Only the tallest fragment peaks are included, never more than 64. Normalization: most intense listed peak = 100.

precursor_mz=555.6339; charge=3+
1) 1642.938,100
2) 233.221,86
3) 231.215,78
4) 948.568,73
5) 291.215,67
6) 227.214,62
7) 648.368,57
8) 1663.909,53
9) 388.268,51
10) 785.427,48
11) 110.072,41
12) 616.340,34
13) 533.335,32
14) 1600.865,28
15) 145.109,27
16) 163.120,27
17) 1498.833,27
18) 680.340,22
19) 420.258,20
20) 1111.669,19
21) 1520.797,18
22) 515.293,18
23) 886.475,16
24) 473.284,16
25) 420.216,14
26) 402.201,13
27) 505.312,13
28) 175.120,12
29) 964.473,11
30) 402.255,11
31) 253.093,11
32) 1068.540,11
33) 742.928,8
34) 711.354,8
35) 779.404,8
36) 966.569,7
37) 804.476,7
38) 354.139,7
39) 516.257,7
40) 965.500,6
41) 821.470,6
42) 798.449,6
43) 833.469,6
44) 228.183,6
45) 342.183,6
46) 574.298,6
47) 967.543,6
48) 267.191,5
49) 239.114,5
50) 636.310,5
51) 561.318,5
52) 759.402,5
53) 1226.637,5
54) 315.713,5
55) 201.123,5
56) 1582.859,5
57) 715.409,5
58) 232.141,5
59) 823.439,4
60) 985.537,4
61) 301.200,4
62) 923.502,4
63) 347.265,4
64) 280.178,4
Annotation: 291.215 is y1 | 420.258 is y2 | 648.368 is y4 | 785.427 is y5 | 886.475 is y6 | 985.537 is y7 | 232.141 is b1 | 420.216 is b3 | 680.340 is b5 | 779.404 is b6 | 515.293 is b4-18 | 616.340 is b5-64 | 715.409 is b6-64 | 1068.540 is b9-64 | 354.139 is THD internal | 110.072 is H immonium | 145.109 is cleaved tag
Likeliest peptide: (+144.10)-STSIM(+15.99)VTHDIEK(+144.10) (90%)
Mods: an iTRAQ 4-plex tag on the N-terminus, oxidation on M5 and an iTRAQ 4-plex tag on K12
Formula: C65[13C]6H121N17[15N]2O24S
Share of listed intensity explained: 31%
Backbone bonds with an ion: 8 of 11
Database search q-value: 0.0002
Neutral mass: 1663.880 Da
Residues the ladder does not order: T2-S3, I4-M5, D9-I10

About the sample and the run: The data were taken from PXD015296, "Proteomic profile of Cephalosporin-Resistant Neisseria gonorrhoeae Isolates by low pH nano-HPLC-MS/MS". The material is from Neisseria gonorrhoeae. Recorded for this sample: material: cells; medium: GC agar; time: 20 h growth; extract: whole-cell lysate, tryptic peptides; itraq channels: reference strain ATCC 49226 (114) and three cephalosporin-resistant clinical isolates (115, 116, 117). Digestion of the proteins employed trypsin. Data acquired on Q Exactive.